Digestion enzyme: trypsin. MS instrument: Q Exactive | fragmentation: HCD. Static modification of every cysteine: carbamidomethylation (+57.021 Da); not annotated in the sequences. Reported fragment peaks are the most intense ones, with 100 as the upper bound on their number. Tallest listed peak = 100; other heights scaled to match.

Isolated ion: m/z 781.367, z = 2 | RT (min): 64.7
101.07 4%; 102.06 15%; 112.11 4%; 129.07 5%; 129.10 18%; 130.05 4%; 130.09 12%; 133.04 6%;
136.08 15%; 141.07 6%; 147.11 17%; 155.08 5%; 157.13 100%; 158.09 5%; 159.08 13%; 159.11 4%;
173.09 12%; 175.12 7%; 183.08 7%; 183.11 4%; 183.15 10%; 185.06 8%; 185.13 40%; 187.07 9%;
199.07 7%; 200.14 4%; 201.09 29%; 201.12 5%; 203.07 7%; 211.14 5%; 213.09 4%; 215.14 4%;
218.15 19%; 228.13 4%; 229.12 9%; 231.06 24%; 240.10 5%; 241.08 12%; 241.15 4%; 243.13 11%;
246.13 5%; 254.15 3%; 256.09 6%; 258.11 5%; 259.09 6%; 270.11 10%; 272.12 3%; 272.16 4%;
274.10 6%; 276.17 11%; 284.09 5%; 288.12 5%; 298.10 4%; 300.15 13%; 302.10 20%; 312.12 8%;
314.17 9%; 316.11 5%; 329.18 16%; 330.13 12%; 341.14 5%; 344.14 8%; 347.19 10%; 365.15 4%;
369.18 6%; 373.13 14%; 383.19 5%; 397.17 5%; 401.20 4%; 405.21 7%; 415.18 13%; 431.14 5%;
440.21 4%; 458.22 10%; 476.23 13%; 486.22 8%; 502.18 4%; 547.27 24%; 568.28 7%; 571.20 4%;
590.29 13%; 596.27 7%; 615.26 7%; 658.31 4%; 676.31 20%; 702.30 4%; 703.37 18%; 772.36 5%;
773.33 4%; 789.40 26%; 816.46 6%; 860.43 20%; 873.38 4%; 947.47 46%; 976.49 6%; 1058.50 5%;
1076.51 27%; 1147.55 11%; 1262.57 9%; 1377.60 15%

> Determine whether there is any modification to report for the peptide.
None to report.

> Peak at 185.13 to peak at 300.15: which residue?
They sit 115.02 apart, and that matches aspartate (D) (residue mass 115.03).

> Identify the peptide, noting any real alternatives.
1. ALDDAESALEAEEAK | 99%

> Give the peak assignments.
y1 147.11
y2 218.15
y3 347.19
y4 476.23
y5 547.27
y6 676.31
y7 789.40
y8 860.43
y9 947.47
y10 1076.51
y11 1147.55
y12 1262.57
y13 1377.60
b2 185.13
b3 300.15
b4 415.18
b5 486.22
b6 615.26
b7 702.30
b8 773.33
y1-H2O 129.10
y1-NH3 130.09
y2-H2O 200.14
y2-NH3 201.12
y3-H2O 329.18
y4-H2O 458.22
y6-H2O 658.31
y10-H2O 1058.50
b4-H2O 397.17
a2 157.13
a3 272.16
precursor-H2O^2 772.36
int. SA-H2O 141.07
int. SA 159.08
int. AE-CO 173.09
int. AE-H2O 183.08
int. DA 187.07
int. AE 201.09
int. DD-CO 203.07
int. LE-CO 215.14
int. LD 229.12
int. DD 231.06
int. EE-H2O 241.08
int. LE 243.13
int. EE 259.09
int. AES-H2O 270.11
int. AES 288.12
int. DAE-H2O 298.10
int. DDA 302.10
int. EAE-H2O 312.12
int. ALE 314.17
int. DAE 316.11
int. EAE 330.13
int. LDD 344.14
int. ESAL 401.20
int. DDAE 431.14
imm E 102.06